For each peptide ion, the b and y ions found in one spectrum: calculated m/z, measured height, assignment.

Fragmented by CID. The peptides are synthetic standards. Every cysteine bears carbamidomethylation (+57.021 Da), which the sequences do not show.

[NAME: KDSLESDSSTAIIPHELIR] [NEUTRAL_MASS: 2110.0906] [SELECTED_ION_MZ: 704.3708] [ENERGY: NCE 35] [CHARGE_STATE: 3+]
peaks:
764.4413[100] [y6]
992.0051[22] [y18++]
382.7243[19] [y6++]
1234.5797[19] [b12]
1121.4957[18] [b11]
877.5254[16] [y7]
990.6095[14] [y8]
617.7935[14] [b12++]
660.3199[10] [b6]
668.8828[10] [y12++]
1347.6638[10] [b13]
561.2515[9] [b11++]
530.3297[8] [y4]
769.9123[8] [y14++]
674.3356[7] [b13++]
439.2664[6] [y7++]
334.1979[6] [y5++]
949.4109[6] [b9]
667.3886[6] [y5]
573.2878[6] [b5]
934.4916[6] [y17++]
531.3269[5] [y9++]
912.4547[4] [b17++]
855.9127[4] [b16++]
968.9968[4] [b18++]
775.3469[3] [b7]
401.2871[3] [y3]
722.8619[3] [b14++]
890.9756[3] [y16++]
495.8084[3] [y8++]
581.8508[2] [y10++]
834.4336[2] [y15++]
625.3668[2] [y11++]
1061.6466[2] [y9]
791.3914[2] [b15++]
862.3788[2] [b8]
1050.4586[2] [b10]
726.3963[1] [y13++]
244.1292[1] [b2]
444.2453[1] [b4]
475.2091[1] [b9++]
288.2030[1] [y2]
331.1612[1] [b3]
1162.6942[1] [y10]
388.1771[1] [b7++]
431.6931[1] [b8++]
1249.7263[1] [y11]
1336.7583[1] [y12]
201.1472[1] [y3++]
287.1476[1] [b5++]

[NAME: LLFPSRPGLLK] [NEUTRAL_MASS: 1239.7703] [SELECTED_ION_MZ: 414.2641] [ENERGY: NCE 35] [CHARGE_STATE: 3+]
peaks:
507.8084[100] [y9++]
357.7185[93] [b6++]
434.2742[17] [y8++]
434.7556[17] [b8++]
227.1754[14] [b2]
374.2438[13] [b3]
385.7478[9] [y7++]
147.1128[7] [y1]
260.1969[6] [y2]
564.3504[5] [y10++]
527.3552[5] [y5]
714.4297[5] [b6]
342.2318[3] [y6++]
491.2976[2] [b9++]
373.2809[2] [y3]
547.8397[2] [b10++]
187.1441[2] [y3++]
430.3024[1] [y4]
264.1812[1] [y5++]
868.5040[1] [b8]
683.4563[1] [y6]
558.3286[1] [b5]
770.4883[1] [y7]
811.4825[1] [b7]
981.5880[1] [b9]

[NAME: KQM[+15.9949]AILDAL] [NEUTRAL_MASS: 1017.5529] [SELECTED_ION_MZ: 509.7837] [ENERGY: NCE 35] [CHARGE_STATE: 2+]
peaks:
444.2364[100] [b8++]
588.3174[61] [b5]
701.4014[48] [b6]
431.2500[45] [y4]
887.4655[43] [b8]
816.4284[30] [b7]
318.1660[18] [y3]
408.7178[13] [b7++]
203.1390[12] [y2]
475.2333[6] [b4]
544.3341[4] [y5]
351.2044[4] [b6++]
404.1962[4] [b3]
615.3712[3] [y6]
762.4066[3] [y7]
257.1608[1] [b2]
890.4652[1] [y8]
238.1203[1] [b4++]

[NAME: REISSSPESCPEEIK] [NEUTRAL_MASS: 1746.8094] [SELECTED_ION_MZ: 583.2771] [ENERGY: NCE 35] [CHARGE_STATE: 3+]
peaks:
660.3311[100] [b6]
544.7501[98] [y9++]
615.3348[56] [y5]
567.2482[47] [b10++]
801.3593[45] [b14++]
487.2329[37] [b9++]
775.3655[27] [y6]
744.8172[27] [b13++]
862.3975[26] [y7]
443.7169[25] [b8++]
431.7024[21] [y7++]
886.4265[15] [b8]
308.1711[10] [y5++]
486.2671[8] [b4]
496.2237[7] [y8++]
260.1969[7] [y2]
388.1864[7] [y6++]
680.2959[6] [b12++]
1088.4928[6] [y9]
973.4585[5] [b9]
991.4401[5] [y8]
518.2820[4] [y4]
389.2395[4] [y3]
1133.4891[4] [b10]
399.2350[3] [b3]
379.1956[3] [b7++]
675.2981[3] [y12++]
757.3839[3] [b7]
631.7821[2] [y11++]
731.8401[2] [y13++]
796.3615[1] [y14++]
286.1510[1] [b2]
588.2661[1] [y10++]
200.1212[1] [b3++]
195.1234[1] [y3++]
287.1532[1] [b5++]
1262.5569[1] [y11]
1175.5249[1] [y10]